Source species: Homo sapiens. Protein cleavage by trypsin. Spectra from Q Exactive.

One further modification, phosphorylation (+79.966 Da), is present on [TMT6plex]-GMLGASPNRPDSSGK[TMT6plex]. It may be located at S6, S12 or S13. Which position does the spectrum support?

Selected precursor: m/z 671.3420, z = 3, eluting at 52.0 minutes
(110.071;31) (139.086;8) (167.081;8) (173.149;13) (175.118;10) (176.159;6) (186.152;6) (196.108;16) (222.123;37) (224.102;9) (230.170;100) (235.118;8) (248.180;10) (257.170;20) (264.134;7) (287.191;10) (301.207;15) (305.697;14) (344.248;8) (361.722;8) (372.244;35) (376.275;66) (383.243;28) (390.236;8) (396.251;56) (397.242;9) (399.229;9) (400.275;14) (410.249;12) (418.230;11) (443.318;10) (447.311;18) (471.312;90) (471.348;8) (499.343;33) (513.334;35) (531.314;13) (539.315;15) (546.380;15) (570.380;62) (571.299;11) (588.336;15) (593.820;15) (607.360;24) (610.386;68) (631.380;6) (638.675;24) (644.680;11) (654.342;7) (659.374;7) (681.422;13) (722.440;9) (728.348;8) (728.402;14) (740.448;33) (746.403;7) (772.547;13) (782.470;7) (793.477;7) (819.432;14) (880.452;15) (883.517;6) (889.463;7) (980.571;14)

The peptide is [TMT6plex]-GMLGAS[Phospho]PNRPDSSGK[TMT6plex], with the modification on S6. Evidence: y9²⁺ at 593.820, y4 at 607.360 and y6 at 819.432. Fits S6. Does not fit S12. On the basis of y9²⁺ at 593.820, y4 at 607.360 and y6 at 819.432, the site that fits is S6, not S13.

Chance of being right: 0.99
Fragment assignments:
- 230.17: cleaved tag
- 287.19: b1
- 376.28: y1
- 390.24: a2
- 418.23: b2
- 531.31: b3
- 588.34: b4
- 593.82: y9²⁺
- 607.36: y4
- 631.38: a5
- 638.68: precursor-H3PO4³⁺
- 654.34: b11-H3PO4²⁺
- 659.37: b5
- 819.43: y6